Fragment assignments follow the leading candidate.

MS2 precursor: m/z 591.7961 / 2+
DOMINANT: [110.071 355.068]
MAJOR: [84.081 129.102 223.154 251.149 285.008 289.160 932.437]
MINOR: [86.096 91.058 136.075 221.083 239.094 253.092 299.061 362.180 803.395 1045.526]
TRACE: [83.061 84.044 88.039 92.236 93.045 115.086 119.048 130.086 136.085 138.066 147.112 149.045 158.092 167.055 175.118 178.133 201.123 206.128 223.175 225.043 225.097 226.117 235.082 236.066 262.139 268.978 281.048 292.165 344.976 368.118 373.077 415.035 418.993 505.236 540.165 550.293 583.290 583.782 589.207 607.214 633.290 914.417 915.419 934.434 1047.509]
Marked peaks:
84.044,imm E-H2O
86.096,imm L/I
88.039,imm D
110.071,imm H
158.092,y_1-NH3
175.118,y_1
223.154,a_2
251.149,b_2
289.160,y_3
362.180,b_3-H2O
505.236,y_5
550.293,b_5
633.290,y_6
803.395,y_8
914.417,y_9-H2O
915.419,y_9-NH3
932.437,y_9
934.434,b_9-NH3
1045.526,y_10
Top candidate: HLEGLQTDGGR
How sure: 99%
PTMs: none; Chemical formula: C48H79N17O18; Theoretical neutral mass: 1181.5789 Da; Precursor mass error: -1.1 ppm; Share of listed intensity explained: 46%; Bonds covered: 7 of 10; Protein: Keratin, type II cytoskeletal 7 (KRT86, A0A8I3PV96); Neutral mass: 1181.578 Da; Residues the ladder does not order: G4-L5, T7-D8

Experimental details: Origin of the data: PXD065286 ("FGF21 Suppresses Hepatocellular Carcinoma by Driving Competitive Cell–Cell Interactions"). The sample was taken from Canis lupus familiaris. The study asks how oncogenic hepatocytes trigger cell competition through FGF21, and whether S-nitrosylation of ASK1 drives this. This proteomics run maps S-nitrosylated cysteines on FLAG-tagged canine ASK1 from MDCK cells after tetracycline-induced Scrib knockdown. Sample details: strain: MDCK; material: cells; genotype: FLAG-tagged ASK1 stable expression with tetracycline-inducible Scrib shRNA; extract: biotin switch, anti-FLAG immunoprecipitation of ASK1, trypsin digest. The peptides result from digestion with trypsin. Instrument used: Q Exactive.